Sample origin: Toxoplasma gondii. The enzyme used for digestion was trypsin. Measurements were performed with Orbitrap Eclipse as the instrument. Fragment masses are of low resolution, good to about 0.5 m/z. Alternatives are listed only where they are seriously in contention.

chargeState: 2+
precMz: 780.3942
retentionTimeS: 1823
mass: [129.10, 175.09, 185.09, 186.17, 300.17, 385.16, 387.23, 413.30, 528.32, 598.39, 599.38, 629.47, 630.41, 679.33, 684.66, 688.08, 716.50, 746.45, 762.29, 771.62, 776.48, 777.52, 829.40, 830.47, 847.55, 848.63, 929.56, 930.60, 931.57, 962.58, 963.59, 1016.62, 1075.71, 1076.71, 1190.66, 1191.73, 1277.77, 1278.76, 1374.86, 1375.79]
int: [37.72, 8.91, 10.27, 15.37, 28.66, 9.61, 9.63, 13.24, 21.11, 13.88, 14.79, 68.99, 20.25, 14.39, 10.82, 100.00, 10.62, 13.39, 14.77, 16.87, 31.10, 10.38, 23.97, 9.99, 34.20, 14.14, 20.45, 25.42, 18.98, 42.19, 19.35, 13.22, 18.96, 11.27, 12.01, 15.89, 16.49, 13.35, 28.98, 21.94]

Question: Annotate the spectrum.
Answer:
175.09  y1 +R
629.47  y5
776.48  y6 +F
847.55  y7 +A
962.58  y8 +D
1075.71  y9 +L
1190.66  y10 +D
1277.77  y11 +S
1374.86  y12 +P
688.08  y12^2+
186.17  b2 +GK
598.39  b6
931.57  b9 +DAF
387.23  y3-17
771.62  precursor-18^2+
630.41  y5 isotope
777.52  y6 isotope
848.63  y7 isotope
963.59  y8 isotope
1076.71  y9 isotope
1278.76  y11 isotope
1375.79  y12 isotope

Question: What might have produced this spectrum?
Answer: {"GKPSDLDAFPQQTR": "99%"}

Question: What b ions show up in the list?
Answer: b2, b6 and b9.